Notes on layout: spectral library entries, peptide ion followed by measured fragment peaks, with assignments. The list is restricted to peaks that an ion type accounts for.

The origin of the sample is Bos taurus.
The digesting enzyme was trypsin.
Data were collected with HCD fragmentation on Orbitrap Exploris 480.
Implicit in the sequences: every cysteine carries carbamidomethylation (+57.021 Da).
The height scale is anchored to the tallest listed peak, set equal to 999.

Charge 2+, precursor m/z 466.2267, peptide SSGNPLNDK
127.0500	87	int. SG-H2O
129.1021	171	y1-H2O
130.0860	49	y1-NH3
144.0767	37	int. GN-CO
145.0607	51	int. SG
147.0762	559	a2
147.1127	97	y1
157.0606	168	b2-H2O
172.0714	73	int. GN
175.0711	338	b2
183.1489	66	int. PL-CO
211.1440	72	int. PL
214.0819	214	b3-H2O
232.0924	43	b3
259.1035	62	int. SGN
262.1393	89	y2
269.1240	36	int. GNP
293.6629	153	y5++
318.1413	24	a4
325.1865	125	int. NPL
328.1248	32	b4-H2O
346.1356	53	b4
359.1555	89	y3-NH3
376.1821	329	y3
426.1628	24	b5-NH3
440.2130	165	int. PLND
472.2386	19	y4-NH3
489.2661	132	y4
568.3090	57	y5-H2O
569.2922	51	y5-NH3
586.3190	999	y5
683.3364	22	y6-NH3
700.3622	91	y6
740.3583	27	y7-NH3
757.3836	319	y7
844.4145	67	y8
Certainty: very high